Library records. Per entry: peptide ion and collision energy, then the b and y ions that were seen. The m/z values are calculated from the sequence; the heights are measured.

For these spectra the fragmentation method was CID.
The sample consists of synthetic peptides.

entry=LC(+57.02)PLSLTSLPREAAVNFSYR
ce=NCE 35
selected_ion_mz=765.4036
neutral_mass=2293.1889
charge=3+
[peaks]
[1011.044, 100%] y18^2
[274.122, 6%] b2
[655.336, 4%] y11^2
[805.918, 3%] y14^2
[905.976, 3%] y16^2
[755.408, 2%] b14^2
[862.460, 2%] y15^2
[962.518, 2%] y17^2
[684.375, 1%] b6
[711.878, 1%] y12^2
$$$$

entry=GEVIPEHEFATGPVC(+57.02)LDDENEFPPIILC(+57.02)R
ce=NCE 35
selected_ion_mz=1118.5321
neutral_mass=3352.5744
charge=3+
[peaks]
[868.507, 100%] y7
[1243.544, 62%] b22^2
[1015.576, 23%] y8
[1397.139, 22%] b25^2
[561.318, 18%] y4
[1478.186, 16%] y25^2
[1453.681, 15%] b26^2
[1072.511, 11%] y18^2
[1170.010, 10%] b21^2
[771.455, 8%] y6
[1210.574, 8%] b11
[1463.717, 8%] b14
[434.757, 7%] y7^2
[448.234, 7%] y3
[1044.000, 7%] y17^2
[1258.661, 7%] y10
[1510.223, 7%] b27^2
[1048.468, 6%] b19^2
[1144.618, 6%] y9
[694.356, 5%] y11^2
[1038.489, 5%] b9
[1387.704, 5%] y11
[1502.731, 5%] y12
[1158.554, 4%] y20^2
[1267.595, 4%] b12
[1590.239, 4%] b28^2
[812.377, 3%] b15^2
[983.946, 3%] b18^2
[1109.526, 3%] b10
[1617.758, 3%] y13
[751.869, 2%] y12^2
[865.925, 2%] y14^2
[926.433, 2%] b17^2
[945.940, 2%] y15^2
[1105.489, 2%] b20^2
[1292.071, 2%] b23^2
[335.150, 1%] y2
[891.421, 1%] b8
[1232.088, 1%] y21^2
[1340.597, 1%] b24^2
[1736.831, 1%] b16
$$$$

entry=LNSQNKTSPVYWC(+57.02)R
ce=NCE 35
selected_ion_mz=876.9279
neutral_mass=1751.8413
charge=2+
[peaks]
[1068.493, 100%] y8
[967.445, 80%] y7
[1069.564, 46%] b10
[684.292, 38%] y4
[763.364, 38%] y12^2
[521.229, 29%] y3
[1196.588, 22%] y9
[685.363, 19%] b6
[1310.631, 19%] y10
[786.410, 18%] b7
[820.386, 17%] y13^2
[1232.627, 10%] b11
[335.150, 9%] y2
[880.413, 9%] y6
[557.268, 6%] b5
[1418.706, 6%] b12
[789.872, 5%] b13^2
[443.225, 4%] b4
[655.819, 4%] y10^2
[783.361, 4%] y5
[315.166, 2%] b3
[616.817, 2%] b11^2
[709.857, 2%] b12^2
[719.848, 2%] y11^2
[1438.690, 2%] y11
[1578.737, 2%] b13
[598.798, 1%] y9^2
[970.495, 1%] b9
[1525.722, 1%] y12
$$$$

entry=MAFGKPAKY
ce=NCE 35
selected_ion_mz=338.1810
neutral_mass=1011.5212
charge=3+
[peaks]
[441.248, 100%] y8^2
[405.729, 72%] y7^2
[203.085, 9%] b2
[239.637, 7%] y4^2
[478.266, 6%] y4
[268.138, 4%] b5^2
[182.081, 2%] y1
$$$$

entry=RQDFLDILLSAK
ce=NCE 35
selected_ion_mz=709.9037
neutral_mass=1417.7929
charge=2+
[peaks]
[775.373, 100%] b6
[888.457, 68%] b7
[1001.541, 62%] b8
[644.434, 53%] y6
[1114.625, 44%] b9
[400.194, 33%] b3
[1019.614, 26%] y9
[305.182, 25%] y3
[1272.695, 23%] b11
[1201.658, 18%] b10
[418.266, 16%] y4
[531.350, 12%] y5
[444.732, 11%] b7^2
[501.274, 9%] b8^2
[660.346, 9%] b5
[759.461, 7%] y7
[218.150, 5%] y2
[547.262, 5%] b4
[557.816, 4%] b9^2
[601.332, 4%] b10^2
[872.545, 4%] y8
[1262.699, 4%] y11
[285.167, 3%] b2
[1134.641, 3%] y10
[388.190, 2%] b6^2
$$$$

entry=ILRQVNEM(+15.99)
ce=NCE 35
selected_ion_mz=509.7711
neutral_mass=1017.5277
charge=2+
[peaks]
[610.404, 100%] b5
[724.446, 63%] b6
[409.139, 57%] y3
[853.489, 56%] b7
[166.053, 22%] y1
[295.096, 21%] y2
[427.248, 10%] b7^2
[453.229, 3%] y7^2
[905.451, 3%] y7
$$$$

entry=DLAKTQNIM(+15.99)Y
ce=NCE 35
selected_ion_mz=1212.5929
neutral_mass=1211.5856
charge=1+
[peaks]
[884.484, 100%] b8
[1097.566, 68%] y9
[1031.519, 46%] b9
[913.445, 36%] y7
[984.482, 32%] y8
[657.357, 22%] b6
[771.400, 22%] b7
[785.350, 21%] y6
[529.298, 8%] b5
[684.302, 8%] y5
[428.250, 4%] b4
[442.201, 3%] y3
[556.244, 3%] y4
$$$$